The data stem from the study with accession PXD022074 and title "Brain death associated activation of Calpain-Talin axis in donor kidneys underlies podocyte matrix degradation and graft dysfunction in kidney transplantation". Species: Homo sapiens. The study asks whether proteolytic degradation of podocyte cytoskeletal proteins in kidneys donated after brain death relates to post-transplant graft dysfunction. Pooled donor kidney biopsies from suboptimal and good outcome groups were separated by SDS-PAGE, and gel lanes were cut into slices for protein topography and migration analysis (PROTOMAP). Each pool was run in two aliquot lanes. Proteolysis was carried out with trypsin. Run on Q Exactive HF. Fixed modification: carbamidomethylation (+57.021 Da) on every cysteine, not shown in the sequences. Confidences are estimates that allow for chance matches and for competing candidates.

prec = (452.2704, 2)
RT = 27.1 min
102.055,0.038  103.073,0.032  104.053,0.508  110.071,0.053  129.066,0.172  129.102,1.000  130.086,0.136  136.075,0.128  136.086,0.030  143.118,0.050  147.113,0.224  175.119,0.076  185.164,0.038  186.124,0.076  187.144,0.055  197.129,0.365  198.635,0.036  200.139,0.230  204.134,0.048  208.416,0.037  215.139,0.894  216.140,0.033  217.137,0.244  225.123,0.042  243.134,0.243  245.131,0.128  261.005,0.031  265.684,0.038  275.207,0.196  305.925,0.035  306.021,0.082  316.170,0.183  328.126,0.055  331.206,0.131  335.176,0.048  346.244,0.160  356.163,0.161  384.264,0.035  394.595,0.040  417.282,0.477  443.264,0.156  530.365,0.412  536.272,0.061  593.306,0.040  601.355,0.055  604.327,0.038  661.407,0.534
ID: EIMLAAKK (high)
PTMs: none
Formula: C40H74N10O11S
Share of listed intensity explained: 78%
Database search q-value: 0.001
Protein match: Cytochrome c oxidase subunit 5B, mitochondrial (COX5B, P10606)
Protein positions: 50-57
Residues whose order the peaks leave open: E1-I2
Matched peaks: 102.06 -> a1, 104.05 -> immonium M, 129.10 -> y1-H2O, 130.09 -> y1-NH3, 147.11 -> y1, 200.14 -> int AK, 215.14 -> a2, 217.14 -> int IM-CO, 225.12 -> b2-H2O, 243.13 -> b2, 245.13 -> int IM, 265.68 -> y5 2+, 275.21 -> y2, 316.17 -> int MLA, 331.21 -> y6 2+, 346.24 -> y3, 356.16 -> b3-H2O, 417.28 -> y4, 443.26 -> parent-H2O 2+, 530.37 -> y5, 661.41 -> y6